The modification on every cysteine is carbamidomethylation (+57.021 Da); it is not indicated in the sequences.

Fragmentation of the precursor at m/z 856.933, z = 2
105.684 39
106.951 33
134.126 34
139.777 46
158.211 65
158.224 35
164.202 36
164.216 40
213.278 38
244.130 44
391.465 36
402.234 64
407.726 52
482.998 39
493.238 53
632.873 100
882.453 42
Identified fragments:
y5 493.238
y8 882.453
b3 244.130
Candidates:
  VGSLSWNSYILSSGSR: 0.60
  something unlisted: 0.40
Measured neutral mass: 1711.851 Da

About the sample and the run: This sample is of Homo sapiens origin. The sample: strain: HEK293; material: nuclear extract; extract: biotinylated RNA oligonucleotide pull-down. The protease here was trypsin. Data acquired on Q Exactive. Note that fragments of known charge are reported as if singly charged.